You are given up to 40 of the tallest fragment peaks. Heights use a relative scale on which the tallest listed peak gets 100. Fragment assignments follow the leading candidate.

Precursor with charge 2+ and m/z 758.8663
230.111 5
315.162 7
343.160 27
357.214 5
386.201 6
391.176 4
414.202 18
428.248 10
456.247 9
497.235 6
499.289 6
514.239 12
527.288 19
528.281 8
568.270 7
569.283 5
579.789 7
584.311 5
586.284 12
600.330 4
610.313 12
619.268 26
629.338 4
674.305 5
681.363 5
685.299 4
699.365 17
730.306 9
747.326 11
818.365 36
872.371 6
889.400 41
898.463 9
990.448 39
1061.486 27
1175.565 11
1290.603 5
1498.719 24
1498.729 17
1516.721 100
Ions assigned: {"y6": 619.268, "y7": 747.326, "y8": 818.365, "y9": 889.400, "y10": 990.448, "y11": 1061.486, "b4": 343.160, "b5": 456.247, "b6": 527.288, "b8": 699.365, "b10": 898.463, "y7-NH3": 730.306, "y9-NH3": 872.371, "b7-H2O": 610.313, "b8-H2O": 681.363, "a5": 428.248, "a6": 499.289, "parent": 1516.721, "internal IATA": 357.214}
Candidate sequences:
1. IGGDIATAAQGGNDEK	near certain, 99%
Mods: none
Molecular formula: C61H101N19O26
Calculated monoisotopic mass: 1515.7165 Da
Backbone bonds with an ion: 7 of 15
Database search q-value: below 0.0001
Species: Caulobacter vibrioides
Measured neutral mass: 1515.718 Da
Order not shown by the fragments: I1-D4, G11-K16

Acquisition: The material is from Caulobacter vibrioides NA1000. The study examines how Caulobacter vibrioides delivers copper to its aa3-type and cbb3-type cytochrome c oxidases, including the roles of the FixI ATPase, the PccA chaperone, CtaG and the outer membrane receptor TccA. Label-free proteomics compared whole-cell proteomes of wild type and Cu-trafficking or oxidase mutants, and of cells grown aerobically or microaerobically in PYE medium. Sample details: strain: NA1000; material: whole cells. Digest: trypsin. Analysis was carried out on timsTOF Pro.